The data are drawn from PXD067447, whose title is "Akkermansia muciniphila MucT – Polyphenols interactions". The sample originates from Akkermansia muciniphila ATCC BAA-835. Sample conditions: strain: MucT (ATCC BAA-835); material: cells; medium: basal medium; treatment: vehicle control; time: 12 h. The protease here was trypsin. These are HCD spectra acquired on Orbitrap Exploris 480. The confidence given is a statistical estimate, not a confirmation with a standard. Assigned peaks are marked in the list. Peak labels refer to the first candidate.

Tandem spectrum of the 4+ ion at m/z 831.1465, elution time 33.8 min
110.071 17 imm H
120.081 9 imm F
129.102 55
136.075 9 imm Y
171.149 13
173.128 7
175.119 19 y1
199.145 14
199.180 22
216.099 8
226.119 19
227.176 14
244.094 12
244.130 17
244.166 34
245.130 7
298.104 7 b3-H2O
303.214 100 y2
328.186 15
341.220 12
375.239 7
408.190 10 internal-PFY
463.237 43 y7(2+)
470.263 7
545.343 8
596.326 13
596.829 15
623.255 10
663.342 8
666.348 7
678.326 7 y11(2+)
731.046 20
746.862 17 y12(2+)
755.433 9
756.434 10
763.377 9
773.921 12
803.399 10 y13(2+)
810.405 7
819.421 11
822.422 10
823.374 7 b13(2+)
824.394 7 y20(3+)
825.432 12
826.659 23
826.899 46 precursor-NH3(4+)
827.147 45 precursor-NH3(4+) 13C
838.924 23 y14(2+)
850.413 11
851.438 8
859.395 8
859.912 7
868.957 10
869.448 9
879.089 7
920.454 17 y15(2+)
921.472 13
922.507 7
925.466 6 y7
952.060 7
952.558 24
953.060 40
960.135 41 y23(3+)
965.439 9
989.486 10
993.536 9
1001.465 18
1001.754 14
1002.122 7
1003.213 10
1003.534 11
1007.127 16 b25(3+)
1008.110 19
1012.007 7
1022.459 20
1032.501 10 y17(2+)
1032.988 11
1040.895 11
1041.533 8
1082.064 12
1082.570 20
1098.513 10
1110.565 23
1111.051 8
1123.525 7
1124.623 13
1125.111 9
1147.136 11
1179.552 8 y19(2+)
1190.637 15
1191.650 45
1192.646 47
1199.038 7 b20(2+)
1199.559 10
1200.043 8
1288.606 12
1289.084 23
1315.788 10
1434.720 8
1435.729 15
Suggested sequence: EADKPFYLYMSHYAIHAPFDMRGYDKR
P(correct): 90%
Elemental formula: C153H217N39O41S2
Monoisotopic mass: 3320.5536 Da
Error: +1.0 ppm
Explained intensity: 31%
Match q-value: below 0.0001
Protein match: Sulfatase (Amuc_1755, B2UML7)
Species: Akkermansia muciniphila
Observed mass: 3320.557 Da
Stretches of unproven order: E1-K4, P5-Y7, Y9-M10, S11-H12, A17-D20, M21-D25
Looks chimeric with: IAEAEHEKGNPFQVSVFTGASTGDSCDGILSR, charge 4, m/z 831.39; its peaks: 375.239 [y3], 545.343 [y5], 763.377 [y7], 850.413 [y8], 965.439 [y9], 1022.459 [y10]